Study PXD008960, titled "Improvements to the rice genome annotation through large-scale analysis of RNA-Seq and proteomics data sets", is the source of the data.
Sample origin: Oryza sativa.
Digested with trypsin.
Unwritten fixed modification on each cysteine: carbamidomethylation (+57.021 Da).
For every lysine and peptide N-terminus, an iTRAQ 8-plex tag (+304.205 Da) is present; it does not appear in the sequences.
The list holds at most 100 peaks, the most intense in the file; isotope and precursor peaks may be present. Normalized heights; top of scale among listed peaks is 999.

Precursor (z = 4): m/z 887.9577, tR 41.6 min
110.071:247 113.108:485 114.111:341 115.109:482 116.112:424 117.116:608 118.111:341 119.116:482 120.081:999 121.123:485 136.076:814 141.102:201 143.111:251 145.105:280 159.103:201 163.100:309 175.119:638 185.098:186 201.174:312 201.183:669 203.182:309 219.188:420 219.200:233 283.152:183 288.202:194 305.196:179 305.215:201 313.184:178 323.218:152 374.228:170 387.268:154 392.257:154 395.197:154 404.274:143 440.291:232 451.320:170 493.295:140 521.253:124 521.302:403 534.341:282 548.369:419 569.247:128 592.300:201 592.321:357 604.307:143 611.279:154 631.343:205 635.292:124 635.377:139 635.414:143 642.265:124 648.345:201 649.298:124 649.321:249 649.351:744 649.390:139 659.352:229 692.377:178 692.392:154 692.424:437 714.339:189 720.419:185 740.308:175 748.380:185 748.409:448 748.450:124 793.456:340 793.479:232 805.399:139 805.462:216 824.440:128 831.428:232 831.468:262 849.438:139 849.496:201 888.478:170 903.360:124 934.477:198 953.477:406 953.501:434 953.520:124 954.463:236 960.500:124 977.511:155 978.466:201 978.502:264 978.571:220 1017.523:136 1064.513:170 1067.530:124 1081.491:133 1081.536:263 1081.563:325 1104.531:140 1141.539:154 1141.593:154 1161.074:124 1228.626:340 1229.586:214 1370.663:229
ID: SEAGVTEYFDEKNELFQCTGTFVIR
Posterior probability: 0.99
Elemental formula: C144[13C]14H242N38[15N]2O50S | Calculated monoisotopic mass: 3547.7755 Da | Backbone bonds with an ion: 15 of 24 | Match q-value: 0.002 | Neutral mass: 3547.802 Da
What each peak is:
113.108 reporter
114.111 reporter
115.109 reporter
116.112 reporter
117.116 reporter
118.111 reporter
119.116 reporter
136.076 immonium Y
175.119 y1
288.202 y2
387.268 y3
493.295 a2
534.341 y4
592.321 b3
631.343 b4-18
635.377 y5
649.351 b4
692.392 y6
720.419 a5
748.409 b5
793.456 y7
824.440 FDEK internal
831.468 b6-18
934.477 y20^3+
953.477 y8
960.500 b7-18
978.502 b7
1064.513 y9-17
1081.536 y9
1104.531 b14^2+
1161.074 b15^2+
1228.626 y10